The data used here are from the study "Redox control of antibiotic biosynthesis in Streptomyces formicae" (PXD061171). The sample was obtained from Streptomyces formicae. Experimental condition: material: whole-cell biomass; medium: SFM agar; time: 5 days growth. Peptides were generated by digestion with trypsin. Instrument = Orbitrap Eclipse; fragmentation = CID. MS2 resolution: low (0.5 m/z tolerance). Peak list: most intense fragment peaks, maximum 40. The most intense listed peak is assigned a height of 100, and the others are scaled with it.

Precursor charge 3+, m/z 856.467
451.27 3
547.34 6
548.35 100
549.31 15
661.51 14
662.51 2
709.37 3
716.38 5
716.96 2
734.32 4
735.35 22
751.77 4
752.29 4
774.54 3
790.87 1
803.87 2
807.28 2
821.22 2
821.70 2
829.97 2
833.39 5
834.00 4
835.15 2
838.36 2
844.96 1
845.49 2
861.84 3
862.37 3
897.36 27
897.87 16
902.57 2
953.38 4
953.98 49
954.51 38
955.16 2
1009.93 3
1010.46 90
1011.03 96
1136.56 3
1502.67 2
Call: [TMTpro]-EIGPDC[Carbamidomethyl]C[Carbamidomethyl]PVVAYGALLPK[TMTpro], 0.99
PTMs: a TMTpro tag on the N-terminus, carbamidomethylation on C6, carbamidomethylation on C7 and a TMTpro tag on K18
Elemental formula: C103[13C]14H189N23[15N]4O32S2
Bonds covered: 8 of 17
Protein: Methionyl-tRNA formyltransferase (fmt, A0A291Q3C6)
Organism: Streptomyces formicae
Residues the ladder does not order: E1-I2, G3-A11
Identified fragments:
y1: 451.27
b2: 547.34
y2: 548.35
y2 M+1: 549.31
y3: 661.51
y3 M+1: 662.51
b11++: 751.77
y4: 774.54
b12++: 833.39
b13++: 861.84
b14++: 897.36
y6: 902.57
b15++: 953.98
b16++: 1010.46
b11: 1502.67